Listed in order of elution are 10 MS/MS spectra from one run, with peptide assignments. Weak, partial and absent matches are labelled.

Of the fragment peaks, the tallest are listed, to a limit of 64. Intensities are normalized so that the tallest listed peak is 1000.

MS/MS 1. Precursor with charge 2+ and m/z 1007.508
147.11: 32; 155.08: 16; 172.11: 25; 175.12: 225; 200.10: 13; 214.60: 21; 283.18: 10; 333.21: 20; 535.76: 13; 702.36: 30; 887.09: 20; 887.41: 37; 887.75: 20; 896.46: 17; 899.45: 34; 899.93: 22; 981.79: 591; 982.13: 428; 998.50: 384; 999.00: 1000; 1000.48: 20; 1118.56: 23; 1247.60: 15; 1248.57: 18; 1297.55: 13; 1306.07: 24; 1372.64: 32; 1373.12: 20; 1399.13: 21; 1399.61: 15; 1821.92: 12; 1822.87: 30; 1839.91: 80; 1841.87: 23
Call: no peptide assigned

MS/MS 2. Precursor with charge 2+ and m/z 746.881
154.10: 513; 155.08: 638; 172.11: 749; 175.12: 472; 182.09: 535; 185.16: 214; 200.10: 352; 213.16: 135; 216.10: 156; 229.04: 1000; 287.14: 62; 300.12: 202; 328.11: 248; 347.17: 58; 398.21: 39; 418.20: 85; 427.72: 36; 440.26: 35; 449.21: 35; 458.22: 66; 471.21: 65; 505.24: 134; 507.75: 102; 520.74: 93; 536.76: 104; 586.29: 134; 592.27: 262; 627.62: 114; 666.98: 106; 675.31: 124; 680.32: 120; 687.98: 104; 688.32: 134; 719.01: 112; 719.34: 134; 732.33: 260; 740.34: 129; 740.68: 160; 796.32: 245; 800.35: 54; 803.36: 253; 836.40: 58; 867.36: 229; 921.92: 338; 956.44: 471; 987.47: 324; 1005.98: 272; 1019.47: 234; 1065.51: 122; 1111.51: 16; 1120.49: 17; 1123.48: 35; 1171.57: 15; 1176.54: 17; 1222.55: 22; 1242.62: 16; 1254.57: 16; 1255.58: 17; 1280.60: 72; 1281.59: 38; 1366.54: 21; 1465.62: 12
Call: unknown

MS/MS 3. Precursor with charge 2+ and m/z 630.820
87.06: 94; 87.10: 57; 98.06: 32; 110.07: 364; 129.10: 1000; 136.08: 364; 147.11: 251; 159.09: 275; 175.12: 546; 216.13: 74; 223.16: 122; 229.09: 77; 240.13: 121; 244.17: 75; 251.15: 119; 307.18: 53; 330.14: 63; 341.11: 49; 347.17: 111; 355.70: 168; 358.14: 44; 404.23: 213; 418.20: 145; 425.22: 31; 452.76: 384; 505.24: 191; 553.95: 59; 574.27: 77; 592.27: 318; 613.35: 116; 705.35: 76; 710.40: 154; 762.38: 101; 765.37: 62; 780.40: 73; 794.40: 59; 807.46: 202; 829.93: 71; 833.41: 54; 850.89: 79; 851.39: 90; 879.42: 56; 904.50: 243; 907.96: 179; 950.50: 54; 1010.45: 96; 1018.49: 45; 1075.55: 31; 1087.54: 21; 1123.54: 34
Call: unidentified

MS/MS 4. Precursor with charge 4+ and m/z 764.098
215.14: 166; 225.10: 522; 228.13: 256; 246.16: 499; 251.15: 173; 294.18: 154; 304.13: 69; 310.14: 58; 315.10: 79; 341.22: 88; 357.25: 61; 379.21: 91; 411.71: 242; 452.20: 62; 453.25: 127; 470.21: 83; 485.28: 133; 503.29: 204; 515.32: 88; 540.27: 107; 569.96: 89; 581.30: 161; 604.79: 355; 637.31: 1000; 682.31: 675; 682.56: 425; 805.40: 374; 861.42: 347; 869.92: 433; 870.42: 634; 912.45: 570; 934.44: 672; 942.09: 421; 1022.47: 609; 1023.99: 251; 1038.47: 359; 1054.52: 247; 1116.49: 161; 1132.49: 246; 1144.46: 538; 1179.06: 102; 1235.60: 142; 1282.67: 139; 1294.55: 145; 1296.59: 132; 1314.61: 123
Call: NVDNEWDRDYGRPLDEQESQFRER (prob. 60%)
Ions assigned: 411.71 is y6++ | 540.27 is y8++ | 604.79 is y9++ | 637.31 is y15+++ | 1144.46 is b9 | 1116.49 is b18++ | 805.40 is y6-NH3 | 934.44 is y7-NH3

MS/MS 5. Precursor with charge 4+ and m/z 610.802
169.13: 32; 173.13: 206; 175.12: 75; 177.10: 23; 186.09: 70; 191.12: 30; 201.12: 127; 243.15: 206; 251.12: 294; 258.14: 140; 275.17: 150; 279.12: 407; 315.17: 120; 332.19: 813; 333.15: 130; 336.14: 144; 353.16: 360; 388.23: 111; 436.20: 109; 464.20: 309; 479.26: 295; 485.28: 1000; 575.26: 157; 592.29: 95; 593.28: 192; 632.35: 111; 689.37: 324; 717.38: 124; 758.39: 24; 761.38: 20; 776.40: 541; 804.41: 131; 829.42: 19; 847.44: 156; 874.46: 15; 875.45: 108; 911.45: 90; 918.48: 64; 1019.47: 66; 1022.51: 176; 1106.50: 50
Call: unidentified

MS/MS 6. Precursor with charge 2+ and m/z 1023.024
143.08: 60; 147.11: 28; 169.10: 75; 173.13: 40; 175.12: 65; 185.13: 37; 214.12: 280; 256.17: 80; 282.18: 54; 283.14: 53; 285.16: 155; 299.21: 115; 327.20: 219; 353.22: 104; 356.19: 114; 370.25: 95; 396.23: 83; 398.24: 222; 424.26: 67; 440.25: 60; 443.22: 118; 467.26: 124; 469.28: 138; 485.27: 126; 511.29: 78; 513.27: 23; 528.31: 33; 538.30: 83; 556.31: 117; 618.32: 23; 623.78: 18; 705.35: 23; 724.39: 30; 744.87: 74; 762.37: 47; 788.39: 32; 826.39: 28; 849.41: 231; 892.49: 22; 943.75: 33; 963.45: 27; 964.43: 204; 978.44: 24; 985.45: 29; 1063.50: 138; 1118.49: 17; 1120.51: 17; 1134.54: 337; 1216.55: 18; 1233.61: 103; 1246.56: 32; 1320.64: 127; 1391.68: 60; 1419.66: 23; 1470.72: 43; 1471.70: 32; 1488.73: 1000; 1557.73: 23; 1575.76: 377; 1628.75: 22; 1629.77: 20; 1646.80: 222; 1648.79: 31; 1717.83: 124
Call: no peptide assigned

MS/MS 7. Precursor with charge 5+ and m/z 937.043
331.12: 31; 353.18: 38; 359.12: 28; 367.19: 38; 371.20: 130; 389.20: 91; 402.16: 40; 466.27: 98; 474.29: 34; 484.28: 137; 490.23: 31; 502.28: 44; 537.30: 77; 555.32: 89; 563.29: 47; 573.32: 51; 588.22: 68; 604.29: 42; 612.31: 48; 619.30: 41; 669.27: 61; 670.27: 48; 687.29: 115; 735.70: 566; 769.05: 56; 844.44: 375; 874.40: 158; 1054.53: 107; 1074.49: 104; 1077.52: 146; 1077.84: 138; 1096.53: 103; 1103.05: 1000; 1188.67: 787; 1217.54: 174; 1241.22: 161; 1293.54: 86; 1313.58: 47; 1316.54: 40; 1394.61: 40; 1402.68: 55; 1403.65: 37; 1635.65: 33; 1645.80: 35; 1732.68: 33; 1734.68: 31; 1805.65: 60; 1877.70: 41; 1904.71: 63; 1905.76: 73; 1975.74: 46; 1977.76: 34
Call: no peptide assigned

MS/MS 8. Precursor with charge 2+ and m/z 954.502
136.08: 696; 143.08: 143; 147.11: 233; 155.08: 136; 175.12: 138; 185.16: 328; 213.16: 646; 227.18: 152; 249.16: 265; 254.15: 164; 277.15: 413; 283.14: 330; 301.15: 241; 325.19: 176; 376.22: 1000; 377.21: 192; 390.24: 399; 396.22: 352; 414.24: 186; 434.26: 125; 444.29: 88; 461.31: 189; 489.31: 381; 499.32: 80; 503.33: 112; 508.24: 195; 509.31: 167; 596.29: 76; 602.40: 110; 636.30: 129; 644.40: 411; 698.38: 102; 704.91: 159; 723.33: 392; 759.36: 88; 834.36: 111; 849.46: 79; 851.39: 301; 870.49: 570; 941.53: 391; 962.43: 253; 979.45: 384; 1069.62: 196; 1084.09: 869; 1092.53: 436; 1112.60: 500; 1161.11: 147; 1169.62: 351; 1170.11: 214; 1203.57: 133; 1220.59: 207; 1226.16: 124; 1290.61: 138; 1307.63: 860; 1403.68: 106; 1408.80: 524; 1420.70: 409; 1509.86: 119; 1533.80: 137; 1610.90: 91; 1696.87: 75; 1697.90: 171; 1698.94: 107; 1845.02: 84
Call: FVQLCPELM(ox)ETLITVR (prob. 40%)
Ions assigned: 175.12 is y1 | 1307.63 is b11 | 1420.70 is b12 | 1533.80 is b13 | 1403.68 is b12-NH3

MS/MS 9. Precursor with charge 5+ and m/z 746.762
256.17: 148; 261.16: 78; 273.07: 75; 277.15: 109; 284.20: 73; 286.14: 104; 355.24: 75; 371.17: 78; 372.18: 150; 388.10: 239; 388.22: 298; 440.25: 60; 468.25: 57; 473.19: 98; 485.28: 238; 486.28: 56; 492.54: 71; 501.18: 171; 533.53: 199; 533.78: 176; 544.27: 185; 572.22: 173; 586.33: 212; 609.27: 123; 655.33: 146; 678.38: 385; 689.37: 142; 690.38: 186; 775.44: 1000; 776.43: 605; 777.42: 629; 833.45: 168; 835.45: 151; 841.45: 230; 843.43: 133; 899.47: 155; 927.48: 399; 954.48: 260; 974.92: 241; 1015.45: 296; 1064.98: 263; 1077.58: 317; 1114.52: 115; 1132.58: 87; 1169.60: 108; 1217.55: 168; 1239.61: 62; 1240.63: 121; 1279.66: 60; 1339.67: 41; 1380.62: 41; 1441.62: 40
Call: not identified

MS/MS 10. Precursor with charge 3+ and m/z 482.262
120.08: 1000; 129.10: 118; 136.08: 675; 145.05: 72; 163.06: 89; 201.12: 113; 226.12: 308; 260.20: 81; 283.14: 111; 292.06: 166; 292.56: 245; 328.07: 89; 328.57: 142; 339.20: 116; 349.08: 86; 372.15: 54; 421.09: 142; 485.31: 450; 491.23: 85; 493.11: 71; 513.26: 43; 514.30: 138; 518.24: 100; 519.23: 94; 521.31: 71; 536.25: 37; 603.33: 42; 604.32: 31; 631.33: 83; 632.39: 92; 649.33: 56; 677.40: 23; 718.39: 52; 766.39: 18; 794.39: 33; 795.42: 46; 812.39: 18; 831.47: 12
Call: unidentified

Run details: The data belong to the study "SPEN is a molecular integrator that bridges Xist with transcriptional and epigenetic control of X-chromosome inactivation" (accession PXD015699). Sample species: Mus musculus. Experimental condition: material: nuclear extract; extract: GFP-trap immunoprecipitate. Digest: trypsin. MS instrument: Q Exactive HF-X | fragmentation: HCD.